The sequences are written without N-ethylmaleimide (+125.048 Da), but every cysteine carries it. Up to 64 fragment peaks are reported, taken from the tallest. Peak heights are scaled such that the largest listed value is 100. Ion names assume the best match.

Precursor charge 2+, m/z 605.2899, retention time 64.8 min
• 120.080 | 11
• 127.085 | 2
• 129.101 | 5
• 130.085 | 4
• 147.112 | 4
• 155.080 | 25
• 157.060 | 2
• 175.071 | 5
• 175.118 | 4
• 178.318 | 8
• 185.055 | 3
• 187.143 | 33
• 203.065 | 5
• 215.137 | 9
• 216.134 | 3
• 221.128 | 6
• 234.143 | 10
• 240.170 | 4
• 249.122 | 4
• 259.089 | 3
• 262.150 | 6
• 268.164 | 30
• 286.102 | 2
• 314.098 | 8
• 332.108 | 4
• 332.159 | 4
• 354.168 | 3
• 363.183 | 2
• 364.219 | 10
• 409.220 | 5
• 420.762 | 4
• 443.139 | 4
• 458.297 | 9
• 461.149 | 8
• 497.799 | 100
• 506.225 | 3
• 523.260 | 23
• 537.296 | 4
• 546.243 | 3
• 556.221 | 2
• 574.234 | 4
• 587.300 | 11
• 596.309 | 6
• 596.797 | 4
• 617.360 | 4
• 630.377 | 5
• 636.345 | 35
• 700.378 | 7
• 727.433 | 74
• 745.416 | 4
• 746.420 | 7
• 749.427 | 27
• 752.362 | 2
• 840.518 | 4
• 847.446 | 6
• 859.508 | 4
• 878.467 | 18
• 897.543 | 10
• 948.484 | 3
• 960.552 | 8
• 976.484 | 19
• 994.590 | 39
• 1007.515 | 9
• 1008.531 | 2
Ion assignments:
ion	m/z
Imm-F	120.080
a2	175.071
y1	175.118
b2-H2O	185.055
b2	203.065
y2	262.150
b3-H2O	314.098
b3	332.108
y3	409.220
b4-H2O	443.139
b4	461.149
y4	523.260
b5-H2O	556.221
b5	574.234
y5	636.345
y6	749.427
y7	878.467
y8	1007.515
Hits:
#1 N(deam)SEELLNFSR: 0.99
Elemental formula: C51H80N14O20
Explained intensity: 26%
Order not fixed by the main ion series: N1-S2

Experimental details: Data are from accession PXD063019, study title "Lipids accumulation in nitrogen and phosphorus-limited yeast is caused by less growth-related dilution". Organisms in this study: Yarrowia lipolytica and Rhodotorula toruloides. Sample details: strain: IFO0880; material: cells; method: label-free data-dependent acquisition, Orbitrap Fusion Lumos. Cleavage enzyme: trypsin. Which fragmentation method? HCD.